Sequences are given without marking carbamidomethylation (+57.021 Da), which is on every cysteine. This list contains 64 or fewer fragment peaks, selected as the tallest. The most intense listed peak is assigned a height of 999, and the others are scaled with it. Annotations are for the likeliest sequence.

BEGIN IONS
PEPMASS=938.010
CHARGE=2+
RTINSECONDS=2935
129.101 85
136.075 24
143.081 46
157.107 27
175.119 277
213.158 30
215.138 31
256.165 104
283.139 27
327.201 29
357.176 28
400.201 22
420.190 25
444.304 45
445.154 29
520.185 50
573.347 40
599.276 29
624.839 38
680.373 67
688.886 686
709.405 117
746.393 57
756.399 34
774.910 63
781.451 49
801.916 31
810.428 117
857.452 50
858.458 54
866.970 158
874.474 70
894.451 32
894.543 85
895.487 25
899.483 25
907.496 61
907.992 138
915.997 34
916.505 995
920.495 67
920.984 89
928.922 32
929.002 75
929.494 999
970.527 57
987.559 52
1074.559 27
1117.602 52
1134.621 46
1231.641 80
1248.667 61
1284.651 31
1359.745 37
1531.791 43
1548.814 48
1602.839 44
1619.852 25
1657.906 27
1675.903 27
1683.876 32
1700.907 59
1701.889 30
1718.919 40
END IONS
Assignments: 929.494 (prec-NH3 2+); 688.886 (y11 2+); 175.119 (y1); 866.970 (y15 2+); 810.428 (y14 2+); 256.165 (b2); 1231.641 (y10-NH3); 929.002 (prec-H2O 2+); 874.474 (y7); 680.373 (y11-NH3 2+); 774.910 (y13 2+); 1248.667 (y10); 1700.907 (b15); 746.393 (y12 2+); 970.527 (y8-NH3); 858.458 (y15-NH3 2+); 987.559 (y8); 1117.602 (y9-NH3); 857.452 (y7-NH3); 1548.814 (y13); 143.081 (b1); 1134.621 (y9); 444.304 (y3); 1531.791 (y13-NH3); 573.347 (y4); 624.839 (y10 2+); 1359.745 (y11-NH3); 756.399 (y6-NH3); 1683.876 (b15-NH3); 215.138 (internal IT); 801.916 (y14-NH3 2+); 1284.651 (b12-H2O); 327.201 (b3); 357.176 (internal LAGD); 157.107 (y1-H2O); 1619.852 (y14)
Peptide call: (+43.01)-VLAGDKNFITAEELRR
How sure: 99%
Monoisotopic mass: 1874.0010 Da
Intensity explained: 62%
Backbone bonds with an ion: 12 of 15
Source protein: Alpha-actinin-4 (ACTN4, O43707)
Precursor neutral mass: 1874.005 Da

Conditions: The sample is from Homo sapiens. Experimental condition: clinical group: histologically normal; time: adult; material: natural killer cells; extract: basic reversed-phase peptide fractionation; method: basic reversed-phase fractionation, LTQ Orbitrap Elite; fraction: 04. Protease: trypsin. Peptide fragmentation: HCD.